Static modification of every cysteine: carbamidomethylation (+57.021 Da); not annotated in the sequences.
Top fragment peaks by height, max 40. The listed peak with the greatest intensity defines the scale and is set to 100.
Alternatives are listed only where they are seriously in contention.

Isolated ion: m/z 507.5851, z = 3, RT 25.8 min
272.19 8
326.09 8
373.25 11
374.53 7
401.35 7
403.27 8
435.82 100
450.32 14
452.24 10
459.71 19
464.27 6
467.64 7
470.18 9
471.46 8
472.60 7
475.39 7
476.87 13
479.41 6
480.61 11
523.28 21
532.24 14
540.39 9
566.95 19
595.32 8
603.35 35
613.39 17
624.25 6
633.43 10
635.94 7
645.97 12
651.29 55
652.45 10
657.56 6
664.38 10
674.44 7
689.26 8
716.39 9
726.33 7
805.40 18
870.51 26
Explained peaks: [(532.24, "y5+"), (603.35, "y6+"), (716.39, "y7+"), (870.51, "y9+"), (435.82, "y9++"), (452.24, "b4+"), (523.28, "b5+"), (651.29, "b6+"), (326.09, "b6++"), (805.40, "b8+"), (403.27, "b8++"), (459.71, "b9++"), (272.19, "y3-NH3+")]
Assignment: [Formyl]-HTQGAQPGLADQAAK
How sure: more likely than not
Could also be: HT[Formyl]QGAQPGLADQAAK (less likely)
The doubt is over which residue is modified.
Measured neutral mass: 1519.733 Da

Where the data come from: Organisms in this study: Mus musculus and Rattus norvegicus. Sample details: material: brain membrane fraction; treatment: affinity purification with anti-NRX1A; method: Orbitrap Elite, CID top10. Protein cleavage by trypsin. The technique used to fragment the peptides was CID. Fragment m/z values are accurate only to about 0.5.